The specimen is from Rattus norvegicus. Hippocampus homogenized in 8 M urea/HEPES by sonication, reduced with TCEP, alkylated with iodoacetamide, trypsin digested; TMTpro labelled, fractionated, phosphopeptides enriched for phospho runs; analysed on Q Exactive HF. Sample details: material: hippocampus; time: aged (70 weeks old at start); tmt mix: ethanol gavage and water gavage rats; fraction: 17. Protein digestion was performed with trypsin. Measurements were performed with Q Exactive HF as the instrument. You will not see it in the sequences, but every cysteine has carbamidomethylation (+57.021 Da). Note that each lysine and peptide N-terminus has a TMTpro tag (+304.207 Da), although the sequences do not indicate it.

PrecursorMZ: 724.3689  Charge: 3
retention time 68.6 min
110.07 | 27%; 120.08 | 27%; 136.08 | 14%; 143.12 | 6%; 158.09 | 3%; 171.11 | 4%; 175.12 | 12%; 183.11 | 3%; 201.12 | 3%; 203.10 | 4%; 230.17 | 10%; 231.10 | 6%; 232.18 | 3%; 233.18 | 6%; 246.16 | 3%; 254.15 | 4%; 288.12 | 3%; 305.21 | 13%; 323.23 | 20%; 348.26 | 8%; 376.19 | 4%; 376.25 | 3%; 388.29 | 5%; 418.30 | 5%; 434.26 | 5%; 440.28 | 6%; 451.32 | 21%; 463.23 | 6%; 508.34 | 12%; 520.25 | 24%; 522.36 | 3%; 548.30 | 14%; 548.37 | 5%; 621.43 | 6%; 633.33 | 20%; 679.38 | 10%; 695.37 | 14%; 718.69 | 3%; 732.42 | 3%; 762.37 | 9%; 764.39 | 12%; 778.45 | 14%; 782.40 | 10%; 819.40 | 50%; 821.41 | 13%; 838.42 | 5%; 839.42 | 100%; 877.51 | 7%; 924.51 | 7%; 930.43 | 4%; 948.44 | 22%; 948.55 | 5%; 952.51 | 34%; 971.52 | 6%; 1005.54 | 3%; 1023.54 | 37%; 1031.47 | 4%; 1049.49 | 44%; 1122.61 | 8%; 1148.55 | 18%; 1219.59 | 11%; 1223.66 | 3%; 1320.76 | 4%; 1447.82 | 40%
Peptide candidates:
1. ENFSGLAVTEGELGSGGSR | 99%
PTMs: only the fixed ones; Elemental formula: C85[13C]7H148N24[15N]2O34; Intensity explained: 69%; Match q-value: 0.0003; From protein: non-specific serine/threonine protein kinase (Ttbk2, A0A8I6AER0); Position in protein: 778-796; Protein's organism: Rattus norvegicus
Annotation: 839.42 b5 | 819.40 y9 | 1049.49 y11 | 1023.54 b7 | 952.51 b6 | 120.08 imm F | 520.25 y6 | 948.44 y10 | 633.33 y7 | 1148.55 y12 | 695.37 b3 | 548.30 b2 | 821.41 b5-H2O | 305.21 tag ion | 175.12 y1 | 764.39 b4-H2O | 1219.59 y13 | 782.40 b4 | 762.37 y8 | 1122.61 b8 | 924.51 a6 | 231.10 internal-TE | 463.23 y5 | 143.12 internal-GL-CO | 434.26 b1 | 171.11 internal-GL | 930.43 y10-H2O | 376.19 y4 | 203.10 internal-TE-CO | 1031.47 y11-H2O | 1223.66 b9 | 1005.54 b7-H2O | 288.12 internal-TEG | 201.12 internal-VT | 183.11 internal-VT-H2O | 158.09 y1-NH3 | 718.69 prec-NH3^3+